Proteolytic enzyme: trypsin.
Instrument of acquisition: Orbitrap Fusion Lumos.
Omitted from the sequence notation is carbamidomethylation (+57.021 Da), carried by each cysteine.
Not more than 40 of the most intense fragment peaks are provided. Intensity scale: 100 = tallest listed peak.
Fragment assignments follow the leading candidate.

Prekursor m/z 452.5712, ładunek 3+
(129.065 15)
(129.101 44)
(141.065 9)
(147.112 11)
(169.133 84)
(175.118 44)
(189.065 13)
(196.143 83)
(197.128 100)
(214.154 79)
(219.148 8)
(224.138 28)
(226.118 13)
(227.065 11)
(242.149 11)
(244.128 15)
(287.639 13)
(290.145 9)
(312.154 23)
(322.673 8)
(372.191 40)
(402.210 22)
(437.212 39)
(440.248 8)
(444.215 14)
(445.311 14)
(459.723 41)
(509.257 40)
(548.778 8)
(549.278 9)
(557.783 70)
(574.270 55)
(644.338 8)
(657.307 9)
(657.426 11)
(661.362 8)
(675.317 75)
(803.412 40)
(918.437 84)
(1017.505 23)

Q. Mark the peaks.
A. 175.118 [y1]; 290.145 [y2]; 437.212 [y3]; 574.270 [y4]; 287.639 [y4++]; 675.317 [y5]; 803.412 [y6]; 402.210 [y6++]; 918.437 [y7]; 459.723 [y7++]; 1017.505 [y8]; 509.257 [y8++]; 557.783 [y9++]; 372.191 [y9+++]; 242.149 [b2]; 657.307 [y5-H2O]; 548.778 [y9-H2O++]; 224.138 [b2-H2O]; 214.154 [a2]; 169.133 [int(PV-CO)]; 197.128 [int(PV)]; 244.128 [int(DK)]; 312.154 [int(PVD)]; 440.248 [int(PVDK)]; 549.278 [y9-H2O++ isotope]

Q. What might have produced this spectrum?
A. QLPVDKTHFDR
P(correct): 0.99